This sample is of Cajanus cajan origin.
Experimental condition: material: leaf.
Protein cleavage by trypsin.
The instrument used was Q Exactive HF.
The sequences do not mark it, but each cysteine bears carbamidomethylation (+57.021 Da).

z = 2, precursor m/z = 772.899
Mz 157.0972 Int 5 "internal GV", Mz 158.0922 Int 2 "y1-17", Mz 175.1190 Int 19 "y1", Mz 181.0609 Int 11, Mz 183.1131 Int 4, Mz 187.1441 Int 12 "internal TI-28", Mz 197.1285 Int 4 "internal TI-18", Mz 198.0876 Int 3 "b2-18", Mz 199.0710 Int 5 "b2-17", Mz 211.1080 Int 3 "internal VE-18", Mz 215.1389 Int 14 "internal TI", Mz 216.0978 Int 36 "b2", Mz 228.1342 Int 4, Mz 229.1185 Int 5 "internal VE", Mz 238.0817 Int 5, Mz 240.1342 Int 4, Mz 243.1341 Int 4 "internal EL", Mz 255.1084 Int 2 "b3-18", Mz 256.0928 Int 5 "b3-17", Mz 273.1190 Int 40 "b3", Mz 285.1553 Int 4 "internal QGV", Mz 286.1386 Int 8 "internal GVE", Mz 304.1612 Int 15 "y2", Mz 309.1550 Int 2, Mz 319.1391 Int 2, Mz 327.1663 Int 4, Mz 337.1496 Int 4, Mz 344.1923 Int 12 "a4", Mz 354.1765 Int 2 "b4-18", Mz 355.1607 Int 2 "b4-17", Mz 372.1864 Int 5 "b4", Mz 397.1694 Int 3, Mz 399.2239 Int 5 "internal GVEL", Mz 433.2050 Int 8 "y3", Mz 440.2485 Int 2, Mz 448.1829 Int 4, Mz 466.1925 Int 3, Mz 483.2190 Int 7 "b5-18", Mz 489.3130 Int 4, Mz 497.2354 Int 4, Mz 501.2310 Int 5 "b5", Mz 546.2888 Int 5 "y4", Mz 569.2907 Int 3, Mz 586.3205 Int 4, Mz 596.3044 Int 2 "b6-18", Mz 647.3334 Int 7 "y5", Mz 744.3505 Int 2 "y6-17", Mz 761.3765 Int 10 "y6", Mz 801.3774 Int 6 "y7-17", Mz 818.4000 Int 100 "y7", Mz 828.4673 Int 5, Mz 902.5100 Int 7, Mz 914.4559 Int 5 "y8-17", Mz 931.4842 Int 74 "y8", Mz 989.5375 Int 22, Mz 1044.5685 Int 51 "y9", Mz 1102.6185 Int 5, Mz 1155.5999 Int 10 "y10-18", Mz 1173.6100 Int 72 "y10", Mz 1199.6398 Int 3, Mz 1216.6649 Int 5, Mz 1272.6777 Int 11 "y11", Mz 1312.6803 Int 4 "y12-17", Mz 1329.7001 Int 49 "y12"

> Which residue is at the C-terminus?
Arginine, written R.

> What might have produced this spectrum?
1) SQGVELLGNTIEER - firm, 99%

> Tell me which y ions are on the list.
y1, y2, y3, y4, y5, y6, y7, y8, y9, y10, y11 and y12.